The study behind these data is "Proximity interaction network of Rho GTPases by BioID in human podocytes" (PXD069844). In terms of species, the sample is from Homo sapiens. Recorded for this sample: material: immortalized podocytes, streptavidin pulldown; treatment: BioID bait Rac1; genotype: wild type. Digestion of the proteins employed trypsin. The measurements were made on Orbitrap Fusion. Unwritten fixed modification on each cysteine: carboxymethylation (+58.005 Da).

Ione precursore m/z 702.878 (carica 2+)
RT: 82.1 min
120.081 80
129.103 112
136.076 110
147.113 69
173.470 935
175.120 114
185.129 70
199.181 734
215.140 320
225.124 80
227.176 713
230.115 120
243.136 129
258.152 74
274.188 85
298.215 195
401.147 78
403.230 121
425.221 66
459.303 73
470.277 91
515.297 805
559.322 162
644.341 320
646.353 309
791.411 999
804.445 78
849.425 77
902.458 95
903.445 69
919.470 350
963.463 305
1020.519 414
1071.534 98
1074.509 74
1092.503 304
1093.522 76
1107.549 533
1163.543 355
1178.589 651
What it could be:
1) ILASTQFEPTAAR [confident]
Modified residues: none
Monoisotopic mass: 1403.7409 Da
Bond coverage: 8 of 12
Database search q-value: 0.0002
Source protein: Endoplasmic reticulum aminopeptidase 1 (ERAP1, Q9NZ08)
Position in protein: 176-188
Taxon: Homo sapiens
Order not fixed by the main ion series: P9-A12
Fragment matches: immonium F (120.081); y1 (175.120); internal LA (185.129); a2 (199.181); b2 (227.176); internal TQ (230.115); b3 (298.215); y5 (515.297); y6 (644.341); y7 (791.411); y8 (919.470); y9 (1020.519); b10-NH3 (1071.534); y10 (1107.549); y11 (1178.589)